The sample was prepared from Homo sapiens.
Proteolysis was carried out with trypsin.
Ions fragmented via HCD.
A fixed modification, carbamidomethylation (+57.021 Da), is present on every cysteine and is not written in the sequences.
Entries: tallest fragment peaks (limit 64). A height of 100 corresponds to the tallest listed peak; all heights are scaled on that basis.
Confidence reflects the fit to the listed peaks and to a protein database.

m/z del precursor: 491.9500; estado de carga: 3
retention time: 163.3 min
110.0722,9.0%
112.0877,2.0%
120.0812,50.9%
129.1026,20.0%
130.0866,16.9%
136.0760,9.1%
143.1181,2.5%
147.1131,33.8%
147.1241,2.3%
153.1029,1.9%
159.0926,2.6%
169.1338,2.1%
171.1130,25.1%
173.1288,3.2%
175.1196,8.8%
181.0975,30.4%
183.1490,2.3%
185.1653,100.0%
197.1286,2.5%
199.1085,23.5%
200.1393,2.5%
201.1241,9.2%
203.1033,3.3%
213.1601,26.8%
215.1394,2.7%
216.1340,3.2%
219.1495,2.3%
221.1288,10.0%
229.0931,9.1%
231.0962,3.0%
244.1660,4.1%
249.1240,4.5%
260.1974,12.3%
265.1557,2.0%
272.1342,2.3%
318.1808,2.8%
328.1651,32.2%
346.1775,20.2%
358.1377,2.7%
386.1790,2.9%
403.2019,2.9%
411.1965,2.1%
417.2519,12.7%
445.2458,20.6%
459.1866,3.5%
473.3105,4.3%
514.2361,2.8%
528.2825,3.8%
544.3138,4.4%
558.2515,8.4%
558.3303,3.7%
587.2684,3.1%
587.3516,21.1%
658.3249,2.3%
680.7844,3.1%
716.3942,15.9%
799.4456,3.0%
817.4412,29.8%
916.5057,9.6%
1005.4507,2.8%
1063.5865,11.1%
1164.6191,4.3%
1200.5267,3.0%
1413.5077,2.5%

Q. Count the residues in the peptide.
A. 13 residues long.

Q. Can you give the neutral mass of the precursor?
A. 1472.828 Da, from (m/z − 1.00728) × 3.

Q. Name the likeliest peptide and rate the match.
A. VIPTFVTENNVIK
Estimated probability: 99%

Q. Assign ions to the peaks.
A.
- y1, 147.1131
- y2, 260.1974
- y4, 473.3105
- y5, 587.3516
- y6, 716.3942
- y7, 817.4412
- y8, 916.5057
- y9, 1063.5865
- y10, 1164.6191
- b2, 213.1601
- b5, 558.3303
- y1-H2O, 129.1026
- y1-NH3, 130.0866
- a2, 185.1653
- internal-PT-CO, 171.1130
- internal-VT-CO, 173.1288
- internal-PT-H2O, 181.0975
- internal-PT, 199.1085
- internal-VT, 201.1241
- internal-TE-CO, 203.1033
- internal-TF-CO, 221.1288
- internal-NN, 229.0931
- internal-TE, 231.0962
- internal-TF, 249.1240
- internal-PTF-H2O, 328.1651
- internal-PTF, 346.1775
- internal-ENN, 358.1377
- internal-PTFV, 445.2458
- internal-TENN, 459.1866
- Imm-F, 120.0812

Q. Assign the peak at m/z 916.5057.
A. m/z 916.5057 is labelled y8, which refers to the last 8 residues (VTENNVIK), charge 1+.

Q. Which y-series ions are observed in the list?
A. y1, y2, y4, y5, y6, y7, y8, y9 and y10.

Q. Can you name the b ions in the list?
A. b2 and b5.